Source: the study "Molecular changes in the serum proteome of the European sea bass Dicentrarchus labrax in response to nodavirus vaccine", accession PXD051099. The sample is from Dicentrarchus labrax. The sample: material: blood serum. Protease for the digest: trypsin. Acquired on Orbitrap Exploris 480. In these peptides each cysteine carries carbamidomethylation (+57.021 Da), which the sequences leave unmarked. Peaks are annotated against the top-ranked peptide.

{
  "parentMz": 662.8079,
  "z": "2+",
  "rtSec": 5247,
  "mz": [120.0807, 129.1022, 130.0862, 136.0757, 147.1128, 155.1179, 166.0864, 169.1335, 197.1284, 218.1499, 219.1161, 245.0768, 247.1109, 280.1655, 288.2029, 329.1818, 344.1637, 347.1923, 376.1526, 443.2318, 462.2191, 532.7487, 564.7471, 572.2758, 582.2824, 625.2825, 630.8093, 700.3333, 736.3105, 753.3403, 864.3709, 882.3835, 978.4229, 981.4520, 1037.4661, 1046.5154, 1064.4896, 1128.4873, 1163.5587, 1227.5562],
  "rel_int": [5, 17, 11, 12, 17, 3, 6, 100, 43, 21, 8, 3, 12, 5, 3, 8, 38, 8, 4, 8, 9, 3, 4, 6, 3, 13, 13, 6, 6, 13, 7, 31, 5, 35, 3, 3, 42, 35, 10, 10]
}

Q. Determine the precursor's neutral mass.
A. 1323.601 Da [(m/z − 1.00728) × 2].

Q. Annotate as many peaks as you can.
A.
  147.1128 y1 +K
  218.1499 y2 +A
  347.1923 y3 +E
  462.2191 y4 +D
  625.2825 y5 +Y
  753.3403 y6 +Q
  882.3835 y7 +E
  981.4520 y8 +V
  1128.4873 y9 +M[+15.9949]
  564.7471 y9^2
  1227.5562 y10 +V
  197.1284 b2 +PV
  344.1637 b3 +M[+15.9949]
  443.2318 b4 +V
  572.2758 b5 +E
  700.3333 b6 +Q
  978.4229 b8 +YD
  129.1022 y1-H2O
  130.0862 y1-NH3
  329.1818 y3-H2O
  736.3105 y6-NH3
  864.3709 y7-H2O
  1064.4896 y9-CH4SO
  532.7487 y9-CH4SO^2
  1163.5587 y10-CH4SO
  280.1655 b3-CH4SO
  169.1335 a2
  630.8093 parent-CH4SO^2
  219.1161 VM[+15.9949]-CO internal
  245.0768 DE internal
  247.1109 VM[+15.9949] internal
  376.1526 M[+15.9949]VE internal
  136.0757 imm(Y)

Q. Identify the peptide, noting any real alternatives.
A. PVM[+15.9949]VEQYDEAK (prob. 99%)

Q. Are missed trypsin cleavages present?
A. There are none.

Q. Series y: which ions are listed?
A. y1, y2, y3, y4, y5, y6, y7, y8, y9 and y10.